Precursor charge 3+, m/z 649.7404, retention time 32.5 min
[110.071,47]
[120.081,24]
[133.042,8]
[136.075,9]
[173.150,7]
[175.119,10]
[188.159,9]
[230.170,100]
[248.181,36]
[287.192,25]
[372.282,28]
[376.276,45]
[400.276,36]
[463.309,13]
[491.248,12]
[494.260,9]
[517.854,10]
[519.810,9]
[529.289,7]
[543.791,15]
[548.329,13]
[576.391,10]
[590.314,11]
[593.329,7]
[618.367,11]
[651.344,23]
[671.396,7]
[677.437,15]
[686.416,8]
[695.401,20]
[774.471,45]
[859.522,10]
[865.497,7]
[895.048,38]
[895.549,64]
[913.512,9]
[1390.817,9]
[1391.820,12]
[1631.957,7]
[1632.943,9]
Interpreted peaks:
m/z 376.276: y1
m/z 463.309: y2
m/z 576.391: y3
m/z 677.437: y4
m/z 517.854: y5^2
m/z 774.471: y10^2
m/z 287.192: b1
m/z 400.276: b2
m/z 671.396: b5
m/z 913.512: b7
m/z 686.416: b9^2
m/z 372.282: a2
m/z 230.170: whole tag
Ranking:
#1 [TMT6plex]-GLPSSIEK[TMT6plex]TISK[TMT6plex] - 0.99
PTMs: a TMT 6/10/11-plex tag on the N-terminus, a TMT 6/10/11-plex tag on K8 and a TMT 6/10/11-plex tag on K12
Theoretical neutral mass: 1946.2021 Da
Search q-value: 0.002
Protein match: Immunoglobulin heavy constant gamma 4 (IGHG4, P01861)
Protein positions: 207-218
Protein's organism: Homo sapiens
Measured neutral mass: 1946.199 Da

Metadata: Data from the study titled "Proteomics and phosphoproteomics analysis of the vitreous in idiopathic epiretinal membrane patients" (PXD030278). Sample origin: Homo sapiens. Vitreous lysed with protease and phosphatase inhibitors, acetone-precipitated, trypsin-digested, TMT-labelled, high-pH RP fractionated into 9 fractions, IMAC phosphopeptide enrichment; nanoLC-MS/MS on Orbitrap Exploris 480 with FAIMS, DDA HCD. Experimental condition: material: vitreous humor. Protease used: trypsin. MS2 spectra: HCD, acquired on Orbitrap Exploris 480.